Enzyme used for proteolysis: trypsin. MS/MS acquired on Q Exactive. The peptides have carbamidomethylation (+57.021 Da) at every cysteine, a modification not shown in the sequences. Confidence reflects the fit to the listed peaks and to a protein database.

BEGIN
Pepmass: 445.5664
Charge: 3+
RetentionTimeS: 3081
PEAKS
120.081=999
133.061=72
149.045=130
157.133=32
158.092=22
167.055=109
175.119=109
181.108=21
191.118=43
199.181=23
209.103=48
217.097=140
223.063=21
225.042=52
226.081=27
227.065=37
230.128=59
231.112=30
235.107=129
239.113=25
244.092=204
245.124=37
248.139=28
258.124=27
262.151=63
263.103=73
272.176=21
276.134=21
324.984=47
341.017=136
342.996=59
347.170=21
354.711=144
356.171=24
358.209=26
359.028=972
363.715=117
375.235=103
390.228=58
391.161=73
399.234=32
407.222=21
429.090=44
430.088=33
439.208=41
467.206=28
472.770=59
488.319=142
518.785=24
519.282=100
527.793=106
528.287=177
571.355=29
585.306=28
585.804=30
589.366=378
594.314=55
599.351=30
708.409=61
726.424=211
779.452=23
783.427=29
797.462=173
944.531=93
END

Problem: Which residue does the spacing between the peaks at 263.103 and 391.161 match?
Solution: A difference of 128.058 is observed; it matches glutamine (Q), residue mass 128.059.

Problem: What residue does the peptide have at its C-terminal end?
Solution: Arginine, R.

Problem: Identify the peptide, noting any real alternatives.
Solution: FDQFAHTLLSR, probability 99%

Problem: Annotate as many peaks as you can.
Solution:
120.081	imm(F)
158.092	y1-NH3
175.119	y1
181.108	int. AH-CO
209.103	int. AH
235.107	a2
239.113	int. HT
244.092	int. DQ
245.124	y2-NH3
248.139	int. QF-CO
262.151	y2
263.103	b2
276.134	int. QF
347.170	int. QFA
354.711	y6-H2O 2+
356.171	int. FAH
358.209	y3-NH3
363.715	y6 2+
375.235	y3
390.228	y7-H2O 2+
391.161	b3
399.234	y7 2+
472.770	y8 2+
488.319	y4
527.793	y9-H2O 2+
571.355	y5-H2O
585.306	y10-H2O 2+
585.804	y10-NH3 2+
589.366	y5
594.314	y10 2+
708.409	y6-H2O
726.424	y6
779.452	y7-H2O
797.462	y7
944.531	y8

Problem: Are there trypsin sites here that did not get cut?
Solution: No.

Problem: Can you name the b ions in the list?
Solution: b2 and b3.

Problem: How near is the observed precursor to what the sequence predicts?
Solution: The error is -0.4 ppm, given a calculated m/z of 445.5666.

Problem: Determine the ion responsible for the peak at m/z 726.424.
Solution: The ion at m/z 726.424 is y6, corresponding to the last 6 residues (HTLLSR), charge 1+.